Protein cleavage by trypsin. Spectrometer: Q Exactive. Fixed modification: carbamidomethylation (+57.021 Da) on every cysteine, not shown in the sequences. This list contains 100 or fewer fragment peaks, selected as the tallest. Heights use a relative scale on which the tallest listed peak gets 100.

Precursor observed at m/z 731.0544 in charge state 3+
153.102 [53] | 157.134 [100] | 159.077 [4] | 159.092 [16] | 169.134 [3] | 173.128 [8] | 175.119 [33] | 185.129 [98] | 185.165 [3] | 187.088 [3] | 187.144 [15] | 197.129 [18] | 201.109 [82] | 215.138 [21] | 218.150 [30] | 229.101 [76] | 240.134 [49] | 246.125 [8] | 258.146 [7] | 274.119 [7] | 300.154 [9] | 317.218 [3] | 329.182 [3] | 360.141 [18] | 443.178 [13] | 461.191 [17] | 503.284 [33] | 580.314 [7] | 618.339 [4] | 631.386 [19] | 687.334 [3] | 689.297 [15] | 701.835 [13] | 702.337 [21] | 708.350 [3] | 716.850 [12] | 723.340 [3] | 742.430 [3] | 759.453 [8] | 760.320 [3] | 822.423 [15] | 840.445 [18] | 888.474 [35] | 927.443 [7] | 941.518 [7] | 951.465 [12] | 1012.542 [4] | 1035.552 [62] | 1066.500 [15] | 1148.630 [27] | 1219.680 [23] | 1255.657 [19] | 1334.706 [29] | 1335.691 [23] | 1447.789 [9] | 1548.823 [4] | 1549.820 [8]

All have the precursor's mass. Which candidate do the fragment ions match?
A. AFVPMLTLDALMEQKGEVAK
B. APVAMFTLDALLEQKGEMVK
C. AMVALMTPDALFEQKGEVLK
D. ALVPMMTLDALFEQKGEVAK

D, peptide ALVPMMTLDALFEQKGEVAK. b and y ions matched to peaks: 5 for A, 0 for B, 0 for C and 13 for D.

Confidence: almost certain
Assignments:
218.150: y2 +AK
317.218: y3 +V
503.284: y5 +GE
631.386: y6 +K
888.474: y8 +EQ
1035.552: y9 +F
1148.630: y10 +L
1219.680: y11 +A
1334.706: y12 +D
1447.789: y13 +L
1548.823: y14 +T
840.445: y15++ +M
185.129: b2 +AL
157.134: a2
169.134: int VP-CO
187.144: int TL-CO
197.129: int VP
215.138: int TL
229.101: int PM
300.154: int LDA
360.141: int PMM
461.191: int PMMT
689.297: int PMMTLD